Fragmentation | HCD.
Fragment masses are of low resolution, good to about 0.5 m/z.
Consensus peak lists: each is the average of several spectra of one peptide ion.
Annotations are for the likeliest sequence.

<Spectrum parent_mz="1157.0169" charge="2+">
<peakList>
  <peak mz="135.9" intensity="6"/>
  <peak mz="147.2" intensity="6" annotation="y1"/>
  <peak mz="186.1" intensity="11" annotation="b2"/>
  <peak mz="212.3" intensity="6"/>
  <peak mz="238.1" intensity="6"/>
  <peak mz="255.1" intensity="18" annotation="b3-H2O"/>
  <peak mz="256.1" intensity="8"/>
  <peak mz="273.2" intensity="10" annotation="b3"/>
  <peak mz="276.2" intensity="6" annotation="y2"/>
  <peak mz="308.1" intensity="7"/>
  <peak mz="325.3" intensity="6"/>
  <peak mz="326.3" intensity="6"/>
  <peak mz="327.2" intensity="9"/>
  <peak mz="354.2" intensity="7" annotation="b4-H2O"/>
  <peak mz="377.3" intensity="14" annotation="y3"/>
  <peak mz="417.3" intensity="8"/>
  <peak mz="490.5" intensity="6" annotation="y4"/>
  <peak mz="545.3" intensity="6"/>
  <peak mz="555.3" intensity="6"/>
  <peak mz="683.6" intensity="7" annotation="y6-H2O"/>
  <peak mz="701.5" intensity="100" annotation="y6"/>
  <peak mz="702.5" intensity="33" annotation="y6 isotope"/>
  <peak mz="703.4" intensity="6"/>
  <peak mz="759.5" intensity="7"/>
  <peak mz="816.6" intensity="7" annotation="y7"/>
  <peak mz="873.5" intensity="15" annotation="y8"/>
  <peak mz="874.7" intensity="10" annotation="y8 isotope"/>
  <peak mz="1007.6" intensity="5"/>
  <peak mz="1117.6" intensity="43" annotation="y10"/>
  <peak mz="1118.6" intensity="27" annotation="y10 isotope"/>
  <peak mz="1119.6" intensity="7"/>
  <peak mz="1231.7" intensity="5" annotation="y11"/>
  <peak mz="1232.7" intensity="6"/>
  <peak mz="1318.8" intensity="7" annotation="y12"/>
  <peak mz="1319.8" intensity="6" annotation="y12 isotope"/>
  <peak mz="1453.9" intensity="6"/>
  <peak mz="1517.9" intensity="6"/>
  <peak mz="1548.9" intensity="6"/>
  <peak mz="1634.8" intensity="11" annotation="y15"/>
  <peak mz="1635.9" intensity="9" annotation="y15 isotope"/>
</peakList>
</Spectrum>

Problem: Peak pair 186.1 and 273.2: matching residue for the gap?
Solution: Gap: 87.1 | Match: serine (S) | Residue mass: 87.0

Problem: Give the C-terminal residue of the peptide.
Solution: It is lysine (K).

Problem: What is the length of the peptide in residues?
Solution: Residue count: 22.

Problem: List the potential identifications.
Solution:
1) ANSVSGYSNDSNPFGDPNLTEK [high]

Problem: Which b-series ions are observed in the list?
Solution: b2 and b3.

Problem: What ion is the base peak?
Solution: m/z 701.5 is assigned as y6, that is, the last 6 residues (PNLTEK), charge 1+.